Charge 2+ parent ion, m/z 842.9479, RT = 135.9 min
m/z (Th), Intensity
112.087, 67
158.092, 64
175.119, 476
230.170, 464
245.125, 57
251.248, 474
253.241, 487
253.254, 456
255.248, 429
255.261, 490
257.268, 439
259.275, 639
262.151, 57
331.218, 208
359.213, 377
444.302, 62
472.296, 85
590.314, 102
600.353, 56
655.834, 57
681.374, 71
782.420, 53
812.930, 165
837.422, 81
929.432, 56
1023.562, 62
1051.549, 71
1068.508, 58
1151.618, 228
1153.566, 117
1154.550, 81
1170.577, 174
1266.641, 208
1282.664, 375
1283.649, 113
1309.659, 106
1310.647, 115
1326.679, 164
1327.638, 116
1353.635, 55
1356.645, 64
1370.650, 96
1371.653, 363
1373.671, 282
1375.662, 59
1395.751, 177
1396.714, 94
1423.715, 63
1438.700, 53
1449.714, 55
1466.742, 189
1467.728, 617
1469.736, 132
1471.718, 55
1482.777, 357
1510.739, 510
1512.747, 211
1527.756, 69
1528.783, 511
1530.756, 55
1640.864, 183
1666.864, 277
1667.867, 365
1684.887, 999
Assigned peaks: none made
Match: unassigned

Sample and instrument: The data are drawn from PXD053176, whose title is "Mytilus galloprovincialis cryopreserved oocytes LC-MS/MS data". The biological material was derived from Mytilus galloprovincialis. Experimental condition: material: oocytes; multiplexed conditions: seawater control, DMSO 1.5 M, ethylene glycol 1.5 M, each cryoprotectant with flash freezing or monitored slow freezing; fraction: 6. The protease here was trypsin. The experiment used LTQ Orbitrap Elite as its mass spectrometer.